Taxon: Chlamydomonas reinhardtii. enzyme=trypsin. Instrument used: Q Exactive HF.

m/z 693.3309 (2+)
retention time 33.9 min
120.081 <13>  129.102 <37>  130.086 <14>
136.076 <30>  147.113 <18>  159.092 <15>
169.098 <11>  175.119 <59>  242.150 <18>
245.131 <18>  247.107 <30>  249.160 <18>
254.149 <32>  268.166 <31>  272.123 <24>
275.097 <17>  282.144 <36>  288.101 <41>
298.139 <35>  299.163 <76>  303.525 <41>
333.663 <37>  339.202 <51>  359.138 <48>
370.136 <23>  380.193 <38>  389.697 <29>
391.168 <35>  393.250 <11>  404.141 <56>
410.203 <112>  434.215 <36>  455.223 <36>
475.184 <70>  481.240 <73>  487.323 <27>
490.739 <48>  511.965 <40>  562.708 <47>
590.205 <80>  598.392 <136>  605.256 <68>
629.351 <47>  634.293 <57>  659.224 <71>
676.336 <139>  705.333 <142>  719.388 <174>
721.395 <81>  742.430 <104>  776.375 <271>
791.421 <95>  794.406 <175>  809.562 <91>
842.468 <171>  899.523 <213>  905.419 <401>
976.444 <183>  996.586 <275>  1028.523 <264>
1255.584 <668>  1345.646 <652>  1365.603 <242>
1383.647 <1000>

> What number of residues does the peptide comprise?
Residues: 13.

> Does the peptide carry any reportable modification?
Yes, the following: cyclisation to pyroglutamate on the N-terminus.

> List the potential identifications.
(pyro)-QGLQAEAAAEMQR (very strong, 99%)

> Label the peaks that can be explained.
y(8) at 905.419 | y(7) at 776.375 | y(9) at 976.444 | y(6) at 705.333 | b(4) at 410.203 | b(5) at 481.240 | y(1) at 175.119 | y(5) at 634.293 | b(3) at 282.144 | y(3) at 434.215 | a(3) at 254.149

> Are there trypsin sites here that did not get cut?
No.

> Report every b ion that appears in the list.
b3, b4 and b5.

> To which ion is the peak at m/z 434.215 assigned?
m/z 434.215 is due to y(3), that is, the last 3 residues (MQR), charge 1+.